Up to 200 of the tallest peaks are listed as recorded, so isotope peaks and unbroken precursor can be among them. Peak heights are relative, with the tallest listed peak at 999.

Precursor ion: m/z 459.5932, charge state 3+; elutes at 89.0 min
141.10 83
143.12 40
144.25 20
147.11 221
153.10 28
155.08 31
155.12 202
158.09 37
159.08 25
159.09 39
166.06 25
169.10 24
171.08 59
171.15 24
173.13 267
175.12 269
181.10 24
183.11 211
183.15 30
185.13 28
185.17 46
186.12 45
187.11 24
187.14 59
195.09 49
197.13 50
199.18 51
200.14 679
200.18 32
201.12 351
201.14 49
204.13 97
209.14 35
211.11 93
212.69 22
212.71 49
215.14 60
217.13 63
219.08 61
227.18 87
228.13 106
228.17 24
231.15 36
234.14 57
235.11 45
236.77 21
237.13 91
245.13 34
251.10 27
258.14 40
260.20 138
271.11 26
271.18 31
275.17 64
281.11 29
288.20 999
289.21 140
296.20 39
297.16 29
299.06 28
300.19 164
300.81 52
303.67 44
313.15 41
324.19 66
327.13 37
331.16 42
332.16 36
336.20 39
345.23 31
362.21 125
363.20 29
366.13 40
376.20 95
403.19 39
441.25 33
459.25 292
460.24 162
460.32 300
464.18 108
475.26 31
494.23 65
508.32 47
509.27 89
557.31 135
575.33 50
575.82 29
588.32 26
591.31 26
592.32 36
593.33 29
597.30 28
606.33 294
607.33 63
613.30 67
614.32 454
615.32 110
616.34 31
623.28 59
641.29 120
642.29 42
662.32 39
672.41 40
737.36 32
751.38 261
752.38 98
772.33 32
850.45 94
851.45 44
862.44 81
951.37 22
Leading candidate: NLSLVVHGPGDIR (confidence 99%)
PTMs: none; Elemental formula: C60H101N19O18; Calculated monoisotopic mass: 1375.7572 Da; Precursor mass error: +0.4 ppm; Share of listed intensity explained: 40%; Backbone bonds with an ion: 7 of 12; Protein match: Sorbitol dehydrogenase (Sord, P27867); Protein positions: 9-21; Taxon: Rattus norvegicus; Termini: one end was not made by the enzyme
Interpreted peaks: 175.12 y1; 288.20 y2; 557.31 y5; 614.32 y6; 751.38 y7; 376.20 y7(2+); 850.45 y8; 228.13 b2; 158.09 y1-NH3; 271.18 y2-NH3; 597.30 y6-NH3; 211.11 b2-NH3; 297.16 b3-H2O; 200.14 a2; 300.19 internal SLV; 327.13 internal GPGD; 336.20 internal VVH; 201.14 a2 isotope; 289.21 y2 isotope; 615.32 y6 isotope; 752.38 y7 isotope; 851.45 y8 isotope

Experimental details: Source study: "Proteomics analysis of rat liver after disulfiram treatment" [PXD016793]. The sample comes from Rattus norvegicus. Recorded for this sample: strain: Sprague-Dawley; material: liver; treatment: none (standard diet alone); dose: 0 mg/kg body weight; medium: standard diet; time: 12 weeks. The peptides result from digestion with trypsin. Peptides were fragmented with HCD and the spectra were recorded on Q Exactive.